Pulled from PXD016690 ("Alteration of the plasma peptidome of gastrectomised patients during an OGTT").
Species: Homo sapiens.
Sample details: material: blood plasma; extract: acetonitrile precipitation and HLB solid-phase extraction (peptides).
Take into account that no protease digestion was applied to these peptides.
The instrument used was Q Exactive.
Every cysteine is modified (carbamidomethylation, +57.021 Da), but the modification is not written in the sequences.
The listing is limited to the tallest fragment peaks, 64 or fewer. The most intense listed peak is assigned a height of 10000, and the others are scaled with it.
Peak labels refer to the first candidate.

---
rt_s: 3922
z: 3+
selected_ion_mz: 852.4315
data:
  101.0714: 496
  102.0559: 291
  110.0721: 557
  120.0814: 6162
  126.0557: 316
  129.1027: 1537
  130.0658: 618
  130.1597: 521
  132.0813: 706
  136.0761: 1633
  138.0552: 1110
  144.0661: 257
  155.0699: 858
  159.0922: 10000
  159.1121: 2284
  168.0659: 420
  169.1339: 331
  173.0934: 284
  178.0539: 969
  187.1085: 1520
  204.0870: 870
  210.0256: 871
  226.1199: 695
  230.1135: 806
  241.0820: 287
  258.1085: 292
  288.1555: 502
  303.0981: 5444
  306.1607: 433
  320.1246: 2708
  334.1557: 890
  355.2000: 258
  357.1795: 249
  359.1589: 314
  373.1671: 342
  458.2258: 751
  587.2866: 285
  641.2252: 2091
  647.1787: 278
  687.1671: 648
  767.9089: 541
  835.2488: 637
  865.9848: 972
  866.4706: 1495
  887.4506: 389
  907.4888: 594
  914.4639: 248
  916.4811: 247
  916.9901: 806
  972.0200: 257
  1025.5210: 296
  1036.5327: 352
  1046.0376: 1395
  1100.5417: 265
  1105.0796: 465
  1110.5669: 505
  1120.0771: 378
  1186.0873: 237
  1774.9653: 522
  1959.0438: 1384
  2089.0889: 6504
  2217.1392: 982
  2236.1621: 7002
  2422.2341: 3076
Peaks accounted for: {"320.1246": "y2", "187.1085": "b2", "288.1555": "b3", "767.9089": "b14++", "865.9848": "b16++", "2089.0889": "b19", "2236.1621": "b20", "2422.2341": "b21", "914.4639": "y15-H2O++", "357.1795": "b4-H2O", "458.2258": "b5-H2O", "907.4888": "b17-H2O++", "972.0200": "b18-NH3++", "1036.5327": "b19-NH3++", "159.1121": "a2", "230.1135": "int. TQ", "258.1085": "int. EQ", "306.1607": "int. FW-CO", "334.1557": "int. FW", "355.2000": "int. GPVT", "359.1589": "int. TQE", "101.0714": "Q immonium", "102.0559": "E immonium", "120.0814": "F immonium", "159.0922": "W immonium"}
Candidates:
* SVTSTFSKLREQLGPVTQEFWD (good)
Molecular formula: C115H175N29O37 | Calculated monoisotopic mass: 2554.2704 Da | Precursor error: +0.9 ppm | Cleavages seen: 7 of 21 | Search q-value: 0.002 | Protein: Apolipoprotein A-I (APOA1, P02647) | Organism: Homo sapiens | Neutral mass: 2554.273 Da | Residues the ladder does not order: S1-V2, S4-G14, P15-V16, T17-E19